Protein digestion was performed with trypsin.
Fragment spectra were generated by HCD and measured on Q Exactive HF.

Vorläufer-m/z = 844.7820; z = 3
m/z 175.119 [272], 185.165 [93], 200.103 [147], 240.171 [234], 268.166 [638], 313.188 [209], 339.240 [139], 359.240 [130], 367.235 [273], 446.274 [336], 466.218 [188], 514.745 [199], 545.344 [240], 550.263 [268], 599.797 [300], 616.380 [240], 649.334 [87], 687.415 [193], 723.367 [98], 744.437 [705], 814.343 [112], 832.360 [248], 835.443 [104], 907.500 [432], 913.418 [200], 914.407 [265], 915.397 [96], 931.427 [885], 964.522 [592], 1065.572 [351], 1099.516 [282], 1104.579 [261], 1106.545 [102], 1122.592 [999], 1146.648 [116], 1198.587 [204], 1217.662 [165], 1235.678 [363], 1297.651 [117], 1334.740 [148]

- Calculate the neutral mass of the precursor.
  Computed: 2531.324 Da. Method: (m/z − 1.00728) × 3.

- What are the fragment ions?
  175.12 -> y1, 200.10 -> int. GAA, 268.17 -> int. VPA, 359.24 -> y3, 367.24 -> int. VPAV, 446.27 -> y4, 545.34 -> y5, 616.38 -> y6, 687.42 -> y7, 744.44 -> y8, 814.34 -> b9-H2O, 832.36 -> b9, 907.50 -> y9, 913.42 -> b10-H2O, 914.41 -> b10-NH3, 931.43 -> b10, 964.52 -> y10, 1065.57 -> y11, 1099.52 -> b12, 1104.58 -> y12-H2O, 1122.59 -> y12, 1198.59 -> b13, 1217.66 -> y13-H2O, 1235.68 -> y13, 1297.65 -> b14, 1334.74 -> y14

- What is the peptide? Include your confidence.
  NPQGGSGSFVPAVVIGTGYGAAVSALR (prob. 0.95)

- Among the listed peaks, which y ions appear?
  y1, y3, y4, y5, y6, y7, y8, y9, y10, y11, y12, y13 and y14.

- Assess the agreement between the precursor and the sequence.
  Theoretical m/z 844.7784; mass error +4.3 ppm.